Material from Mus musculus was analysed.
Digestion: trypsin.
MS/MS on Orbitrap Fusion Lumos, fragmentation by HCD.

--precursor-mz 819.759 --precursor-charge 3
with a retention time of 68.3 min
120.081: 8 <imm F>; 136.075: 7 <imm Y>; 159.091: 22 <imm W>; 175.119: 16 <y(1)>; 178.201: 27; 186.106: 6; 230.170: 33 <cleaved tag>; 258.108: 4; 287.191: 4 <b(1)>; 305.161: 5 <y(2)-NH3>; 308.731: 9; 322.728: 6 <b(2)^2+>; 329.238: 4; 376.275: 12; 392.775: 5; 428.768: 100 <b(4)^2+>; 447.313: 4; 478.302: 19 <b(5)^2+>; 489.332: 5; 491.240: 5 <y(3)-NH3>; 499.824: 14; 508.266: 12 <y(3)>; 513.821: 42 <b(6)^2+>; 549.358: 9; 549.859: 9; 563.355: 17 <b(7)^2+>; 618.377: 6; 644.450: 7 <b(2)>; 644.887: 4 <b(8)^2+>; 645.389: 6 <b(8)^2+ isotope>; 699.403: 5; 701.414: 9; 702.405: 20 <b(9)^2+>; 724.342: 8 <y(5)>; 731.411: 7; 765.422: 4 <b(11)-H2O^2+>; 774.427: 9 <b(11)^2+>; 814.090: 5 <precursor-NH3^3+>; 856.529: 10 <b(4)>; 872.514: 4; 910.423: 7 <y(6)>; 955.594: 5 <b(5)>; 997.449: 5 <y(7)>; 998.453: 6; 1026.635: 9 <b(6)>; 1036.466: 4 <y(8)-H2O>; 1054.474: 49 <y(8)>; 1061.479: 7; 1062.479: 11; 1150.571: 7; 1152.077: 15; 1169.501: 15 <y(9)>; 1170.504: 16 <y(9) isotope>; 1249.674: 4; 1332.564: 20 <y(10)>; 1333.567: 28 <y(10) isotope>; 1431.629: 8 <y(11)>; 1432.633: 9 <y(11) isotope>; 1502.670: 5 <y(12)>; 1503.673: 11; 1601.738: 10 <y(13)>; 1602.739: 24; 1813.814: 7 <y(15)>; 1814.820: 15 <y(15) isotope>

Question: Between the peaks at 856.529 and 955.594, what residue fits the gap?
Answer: Observed difference: 99.065. Matching residue: valine (V). Residue mass: 99.068.

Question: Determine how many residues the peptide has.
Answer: Residue count: 17.

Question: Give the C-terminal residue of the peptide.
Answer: R, arginine.

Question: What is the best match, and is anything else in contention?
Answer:
  [+229.1629]-GK[+229.1629]PDVAVYDGSWSEWFR (0.99)

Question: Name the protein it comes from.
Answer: Thiosulfate sulfurtransferase (Tst, P52196), residues 265 to 281.